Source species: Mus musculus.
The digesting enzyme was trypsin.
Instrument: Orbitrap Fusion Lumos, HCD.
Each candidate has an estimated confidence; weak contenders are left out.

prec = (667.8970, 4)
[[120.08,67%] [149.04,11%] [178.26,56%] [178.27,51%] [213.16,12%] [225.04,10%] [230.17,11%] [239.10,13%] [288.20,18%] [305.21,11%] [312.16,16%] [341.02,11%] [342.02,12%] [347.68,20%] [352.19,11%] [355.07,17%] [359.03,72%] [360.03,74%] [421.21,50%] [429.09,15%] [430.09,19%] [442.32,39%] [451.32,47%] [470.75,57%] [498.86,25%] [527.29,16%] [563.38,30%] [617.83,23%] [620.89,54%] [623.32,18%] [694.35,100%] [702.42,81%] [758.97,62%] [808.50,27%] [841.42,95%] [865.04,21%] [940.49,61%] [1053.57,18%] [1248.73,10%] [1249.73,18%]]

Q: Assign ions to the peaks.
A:
y1: 451.32
y2^2+: 442.32
y3^2+: 498.86
y4^2+: 563.38
y5^2+: 620.89
y6^2+: 702.42
y7^2+: 758.97
y8^2+: 808.50
y9^2+: 865.04
b4: 623.32
b5: 694.35
b6: 841.42
b7: 940.49
b8: 1053.57
internal VL: 213.16
immonium F: 120.08
whole tag: 305.21

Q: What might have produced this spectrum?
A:
1. [TMTpro]-GM[Oxidation]GGAFVLVLYDEIK[TMTpro]K[TMTpro] | 99%

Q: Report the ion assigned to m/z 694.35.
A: You are looking at b5 at m/z 694.35, which corresponds to the first 5 residues (GMGGA), charge 1+.

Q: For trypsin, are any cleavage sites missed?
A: Cleavage was missed after K15, for a total of 1.